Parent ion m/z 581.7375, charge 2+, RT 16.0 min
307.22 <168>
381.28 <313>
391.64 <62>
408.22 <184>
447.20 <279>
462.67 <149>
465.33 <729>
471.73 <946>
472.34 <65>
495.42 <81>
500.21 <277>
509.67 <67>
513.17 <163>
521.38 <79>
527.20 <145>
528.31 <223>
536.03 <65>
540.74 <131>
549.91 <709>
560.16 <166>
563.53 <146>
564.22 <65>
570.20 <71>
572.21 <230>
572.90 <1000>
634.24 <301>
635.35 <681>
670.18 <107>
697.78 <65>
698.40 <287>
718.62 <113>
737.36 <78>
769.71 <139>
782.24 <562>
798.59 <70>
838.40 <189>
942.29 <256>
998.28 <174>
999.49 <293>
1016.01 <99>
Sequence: YGC[+57.0215]M[+15.9949]GLGTC[+57.0215]K (prob. 99%)
Modified residues: carbamidomethylation on C3, oxidation on M4 and carbamidomethylation on C9
Chemical formula: C46H75N13O16S3
Mass error: -1.1 ppm
Intensity explained: 68%
Backbone bonds with an ion: 7 of 9
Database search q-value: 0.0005
Organism: Acetobacterium wieringae
Precursor neutral mass: 1161.460 Da
Residues whose order the peaks leave open: G5-L6, C9-K10
Peaks accounted for: 307.22 -> y2 | 408.22 -> y3 | 465.33 -> y4 | 635.35 -> y6 | 782.24 -> y7 | 391.64 -> y7(2+) | 942.29 -> y8 | 471.73 -> y8(2+) | 999.49 -> y9 | 381.28 -> b3 | 528.31 -> b4 | 698.40 -> b6 | 447.20 -> y4-18 | 737.36 -> b7-18 | 838.40 -> b8-18 | 998.28 -> b9-18 | 500.21 -> a4 or y9(2+) | 572.90 -> parent-18(2+)

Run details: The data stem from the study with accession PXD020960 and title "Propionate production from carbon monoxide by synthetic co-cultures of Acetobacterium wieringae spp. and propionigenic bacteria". Species in the dataset: Acetobacterium wieringae and Anaerotignum neopropionicum DSM 3847. The sample: strain: Acetobacterium wieringae strain JM + Anaerotignum neopropionicum DSM 3847; material: cell pellet; treatment: carbon monoxide with 20 mM acetate; medium: basal medium with 1 mM formate, 0.1 g/L yeast extract, 20 mM acetate, CO/N2/CO2 (50:30:20) headspace; time: day 15; extract: SDS lysate, in-gel trypsin digest; fraction: gel slice 3. Digestion of the proteins employed trypsin. The spectra come from LTQ Orbitrap, and fragmentation was by CID. Fragment masses are of low resolution, good to about 0.5 m/z.